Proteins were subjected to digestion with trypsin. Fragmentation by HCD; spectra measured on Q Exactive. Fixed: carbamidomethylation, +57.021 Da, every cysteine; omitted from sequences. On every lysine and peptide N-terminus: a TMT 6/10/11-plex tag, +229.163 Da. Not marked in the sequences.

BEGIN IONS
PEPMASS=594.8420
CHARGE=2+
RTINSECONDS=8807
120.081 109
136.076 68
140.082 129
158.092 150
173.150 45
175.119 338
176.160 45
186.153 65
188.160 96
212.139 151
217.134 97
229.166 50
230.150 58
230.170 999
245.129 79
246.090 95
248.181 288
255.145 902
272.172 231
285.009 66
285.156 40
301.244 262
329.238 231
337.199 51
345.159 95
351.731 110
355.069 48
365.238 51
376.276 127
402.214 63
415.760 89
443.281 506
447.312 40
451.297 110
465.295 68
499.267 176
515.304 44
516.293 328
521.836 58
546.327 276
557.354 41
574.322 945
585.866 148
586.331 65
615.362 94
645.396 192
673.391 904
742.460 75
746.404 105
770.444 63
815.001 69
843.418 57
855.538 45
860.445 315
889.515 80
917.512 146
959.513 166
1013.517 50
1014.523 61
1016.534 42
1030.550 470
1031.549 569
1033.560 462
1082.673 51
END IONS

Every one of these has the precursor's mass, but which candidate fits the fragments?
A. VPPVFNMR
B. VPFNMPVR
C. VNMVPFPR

C = VNMVPFPR. The counts of b and y ions that match are 3 for A, 3 for B and 12 for C.

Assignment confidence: 99%
Fragment ions:
  175.119 y1
  272.172 y2
  516.293 y4
  615.362 y5
  746.404 y6
  860.445 y7
  329.238 b1
  443.281 b2
  574.322 b3
  673.391 b4
  770.444 b5
  917.512 b6
  158.092 y1-NH3
  255.145 y2-NH3
  402.214 y3-NH3
  499.267 y4-NH3
  843.418 y7-NH3
  301.244 a1
  546.327 a3
  645.396 a4
  889.515 a6
  586.331 precursor-NH3^2
  217.134 int PF-CO
  245.129 int PF
  246.090 int NM
  345.159 int NMV
  120.081 imm. F
  230.170 tag ion